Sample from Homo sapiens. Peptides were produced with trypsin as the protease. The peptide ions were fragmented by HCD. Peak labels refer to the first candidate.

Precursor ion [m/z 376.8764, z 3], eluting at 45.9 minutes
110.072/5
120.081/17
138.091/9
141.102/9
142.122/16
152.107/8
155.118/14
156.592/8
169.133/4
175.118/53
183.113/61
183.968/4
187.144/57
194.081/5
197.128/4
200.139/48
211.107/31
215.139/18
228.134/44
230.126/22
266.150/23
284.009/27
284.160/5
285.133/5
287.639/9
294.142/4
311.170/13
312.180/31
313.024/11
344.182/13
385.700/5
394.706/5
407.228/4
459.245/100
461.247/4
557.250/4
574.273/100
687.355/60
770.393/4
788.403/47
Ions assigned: y1 +R (175.118), y2 +H (312.180), y2++ (156.592), y3 +F (459.245), y3++ (230.126), y4 +D (574.273), y4++ (287.639), y5 +L (687.355), y5++ (344.182), y6 +T (788.403), y6++ (394.706), b2 +LN (228.134), y4-NH3 (557.250), y6-H2O (770.393), y6-H2O++ (385.700), b2-NH3 (211.107), a2 (200.139), int(LT-CO) (187.144), int(LT-H2O) (197.128), int(LT) (215.139), int(FH) (285.133), imm. H (110.072), imm. F (120.081)
Leading candidate: LNLTLDFHR
Estimated confidence: 0.99
Also possible: nothing close
Mods: none
Monoisotopic mass: 1127.6087 Da
Precursor mass error: -1.2 ppm
Explained intensity: 76%
From protein: Mucolipin-3 (MCOLN3, Q8TDD5)
Taxon: Homo sapiens
Stretches of unproven order: L1-N2